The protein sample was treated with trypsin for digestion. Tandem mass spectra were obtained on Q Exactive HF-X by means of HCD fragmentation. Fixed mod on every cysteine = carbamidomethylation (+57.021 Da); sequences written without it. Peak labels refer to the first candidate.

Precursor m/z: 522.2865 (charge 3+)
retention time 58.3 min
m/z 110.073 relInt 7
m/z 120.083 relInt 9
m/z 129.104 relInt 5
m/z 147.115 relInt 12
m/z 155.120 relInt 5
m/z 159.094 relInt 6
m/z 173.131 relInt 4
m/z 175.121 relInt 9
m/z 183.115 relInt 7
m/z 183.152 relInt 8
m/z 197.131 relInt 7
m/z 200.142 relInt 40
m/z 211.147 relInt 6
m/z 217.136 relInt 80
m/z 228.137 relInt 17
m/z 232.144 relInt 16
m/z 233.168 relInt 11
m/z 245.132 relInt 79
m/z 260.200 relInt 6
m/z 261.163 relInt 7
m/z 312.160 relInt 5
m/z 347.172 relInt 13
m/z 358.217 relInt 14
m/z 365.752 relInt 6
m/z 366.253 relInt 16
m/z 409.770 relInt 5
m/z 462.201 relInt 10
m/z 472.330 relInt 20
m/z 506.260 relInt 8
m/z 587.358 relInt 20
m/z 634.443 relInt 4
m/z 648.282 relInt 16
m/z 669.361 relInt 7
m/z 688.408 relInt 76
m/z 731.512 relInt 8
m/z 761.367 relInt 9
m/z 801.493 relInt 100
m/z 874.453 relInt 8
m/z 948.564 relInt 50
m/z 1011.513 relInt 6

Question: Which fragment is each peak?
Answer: 110.073 -> Imm-H; 159.094 -> Imm-W; 175.121 -> y1+; 200.142 -> a2+; 228.137 -> b2+; 232.144 -> y2+; 347.172 -> y3+; 462.201 -> y4+; 506.260 -> y8++; 648.282 -> y5+; 669.361 -> y11++; 761.367 -> y6+; 874.453 -> y7+; 1011.513 -> y8+

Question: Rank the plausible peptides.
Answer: NLNIVHLIWN[Deamidated]DGR (0.99)

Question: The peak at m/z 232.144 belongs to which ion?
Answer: The peak at m/z 232.144 is assigned to y2+, which represents the last 2 residues (GR), charge 1+.